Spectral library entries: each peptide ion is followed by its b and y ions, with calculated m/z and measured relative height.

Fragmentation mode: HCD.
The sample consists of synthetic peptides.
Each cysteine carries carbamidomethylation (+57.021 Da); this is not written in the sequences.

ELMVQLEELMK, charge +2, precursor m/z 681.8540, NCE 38
147.113/24 "y1"
243.134/100 "b2"
278.153/35 "y2"
374.174/23 "b3"
391.237/25 "y3"
520.280/24 "y4"
601.301/4 "b5"
649.323/23 "y5"
762.407/39 "y6"
843.428/4 "b7"
890.465/26 "y7"
989.534/25 "y8"
1120.574/11 "y9"

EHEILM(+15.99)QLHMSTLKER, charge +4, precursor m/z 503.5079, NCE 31
175.119/27 "y1"
267.109/50 "b2"
273.174/4 "y4++"
304.162/24 "y2"
372.206/4 "y9+++"
396.151/24 "b3"
432.257/64 "y3"
432.734/14 "y7++"
463.904/6 "y11+++"
501.263/100 "y8++"
501.599/18 "y12+++"
509.235/23 "b4"
527.258/6 "b13+++"
545.341/17 "y4"
557.805/27 "y9++"
621.835/26 "y10++"
622.320/36 "b5"
646.388/7 "y5"
695.352/35 "y11++"
733.420/41 "y6"
751.895/31 "y12++"
769.355/7 "b6"
864.461/36 "y7"
897.413/7 "b7"
1001.520/14 "y8"

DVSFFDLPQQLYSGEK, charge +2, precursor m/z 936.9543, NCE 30
147.113/11 "y1"
215.103/17 "b2"
302.135/16 "b3"
333.177/4 "y3"
420.209/15 "y4"
525.267/5 "y9++"
583.272/17 "y5"
596.271/8 "b5"
696.356/11 "y6"
711.298/10 "b6"
824.415/12 "y7"
952.473/6 "y8"
1049.526/100 "y9"
1162.610/18 "y10"
1277.637/21 "y11"
1424.706/21 "y12"